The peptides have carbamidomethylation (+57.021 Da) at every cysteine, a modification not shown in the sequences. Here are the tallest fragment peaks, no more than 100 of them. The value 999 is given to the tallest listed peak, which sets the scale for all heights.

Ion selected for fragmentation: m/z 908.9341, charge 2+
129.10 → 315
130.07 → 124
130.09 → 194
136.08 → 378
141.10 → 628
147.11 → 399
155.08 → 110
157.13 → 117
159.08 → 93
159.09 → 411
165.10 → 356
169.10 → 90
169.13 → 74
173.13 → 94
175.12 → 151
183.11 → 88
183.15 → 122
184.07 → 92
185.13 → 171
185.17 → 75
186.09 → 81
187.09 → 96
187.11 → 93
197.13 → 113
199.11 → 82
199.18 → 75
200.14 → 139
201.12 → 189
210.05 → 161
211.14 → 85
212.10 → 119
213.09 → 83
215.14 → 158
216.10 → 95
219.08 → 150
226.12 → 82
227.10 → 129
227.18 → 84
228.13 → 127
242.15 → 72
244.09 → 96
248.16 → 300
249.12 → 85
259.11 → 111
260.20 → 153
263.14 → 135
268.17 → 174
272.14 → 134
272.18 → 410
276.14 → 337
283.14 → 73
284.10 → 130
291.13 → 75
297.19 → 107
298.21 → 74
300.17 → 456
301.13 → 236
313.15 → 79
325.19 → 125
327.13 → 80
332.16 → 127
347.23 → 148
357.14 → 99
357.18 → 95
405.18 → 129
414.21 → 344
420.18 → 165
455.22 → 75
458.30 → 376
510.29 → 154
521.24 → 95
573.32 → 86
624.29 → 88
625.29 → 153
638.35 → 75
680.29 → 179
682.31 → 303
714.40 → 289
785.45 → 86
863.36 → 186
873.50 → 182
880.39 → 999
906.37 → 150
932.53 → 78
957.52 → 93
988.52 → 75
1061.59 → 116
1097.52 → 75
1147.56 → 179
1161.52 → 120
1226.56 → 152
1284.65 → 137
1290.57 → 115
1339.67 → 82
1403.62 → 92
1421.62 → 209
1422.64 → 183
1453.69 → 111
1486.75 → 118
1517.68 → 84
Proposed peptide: IWNLENDM(+15.99)FQYVTK
How sure: very strong, 99%
Alternatives: none found
Chemical formula: C83H121N19O25S | Calculated mass: 1815.8502 Da | Mass error: +1.9 ppm | Bonds covered: 9 of 13 | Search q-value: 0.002 | Order not fixed by the main ion series: I1-W2, N6-F9
Interpreted peaks: y1-18 129.10, y1-17 130.09, Imm-Y 136.08, y1 147.11, Imm-W 159.09, y2 248.16, a2 272.18, b2 300.17, y3 347.23, internal-NLE 357.18, b3 414.21, y4 510.29, y5 638.35, y9 1161.52, y10-64 1226.56, y10 1290.57, y12-64 1453.69, y12 1517.68

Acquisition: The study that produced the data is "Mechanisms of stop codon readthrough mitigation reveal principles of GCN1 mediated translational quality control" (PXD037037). Species in the dataset: Caenorhabditis elegans and Homo sapiens. Enzyme used for proteolysis: trypsin. Precursors were fragmented using HCD; instrument: Q Exactive HF.